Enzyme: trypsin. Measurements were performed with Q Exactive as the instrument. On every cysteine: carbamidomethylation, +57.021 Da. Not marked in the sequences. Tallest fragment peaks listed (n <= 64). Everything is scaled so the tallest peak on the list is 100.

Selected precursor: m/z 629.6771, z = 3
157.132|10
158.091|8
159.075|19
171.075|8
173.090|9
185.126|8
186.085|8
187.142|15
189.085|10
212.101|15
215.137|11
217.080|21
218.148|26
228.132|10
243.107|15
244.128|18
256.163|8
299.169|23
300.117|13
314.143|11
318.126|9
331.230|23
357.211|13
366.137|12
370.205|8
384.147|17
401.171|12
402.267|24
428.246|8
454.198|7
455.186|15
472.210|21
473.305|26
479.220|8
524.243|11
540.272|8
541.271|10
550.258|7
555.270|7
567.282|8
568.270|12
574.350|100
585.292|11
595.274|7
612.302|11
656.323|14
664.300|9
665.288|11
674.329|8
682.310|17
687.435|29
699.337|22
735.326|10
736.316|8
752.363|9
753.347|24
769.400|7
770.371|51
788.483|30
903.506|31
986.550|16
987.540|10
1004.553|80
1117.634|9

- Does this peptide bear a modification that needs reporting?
  None.

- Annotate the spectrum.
  y2 +AK 218.148; y3 +L 331.230; y4 +A 402.267; y5 +A 473.305; y6 +T 574.350; y7 +I 687.435; y8 +T 788.483; y9 +D 903.506; y10 +T 1004.553; y11 +I 1117.634; b2 +AS 159.075; b5 +AGN 401.171; b6 +A 472.210; b7 +L 585.292; b8 +N 699.337; b9 +A 770.371; y10-H2O 986.550; b3-H2O 212.101; b5-NH3 384.147; b6-H2O 454.198; b6-NH3 455.186; b7-H2O 567.282; b7-NH3 568.270; b8-NH3 682.310; b9-H2O 752.363; b9-NH3 753.347; internal-AL-CO 157.132; internal-NA-CO 158.091; internal-TA 173.090; internal-AL 185.126; internal-NA 186.085; internal-IT-CO 187.142; internal-TD-CO 189.085; internal-IT 215.137; internal-TD 217.080; internal-LN 228.132; internal-AGN 243.107; internal-TAA 244.128; internal-AAL 256.163; internal-NAL 299.169; internal-TDT-H2O 300.117; internal-AGNA 314.143; internal-TDT 318.126; internal-ITAA 357.211; internal-ALNA 370.205

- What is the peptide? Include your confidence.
  ASAGNALNAITDTITAALAK
Reliability: 0.99
Could also be: none

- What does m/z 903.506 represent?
  m/z 903.506, ion y9, the last 9 residues (DTITAALAK), charge 1+.

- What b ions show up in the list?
  b2, b5, b6, b7, b8 and b9.

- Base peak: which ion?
  The ion y6 accounts for m/z 574.350: the last 6 residues (TAALAK), charge 1+.

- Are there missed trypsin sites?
  Count: 0.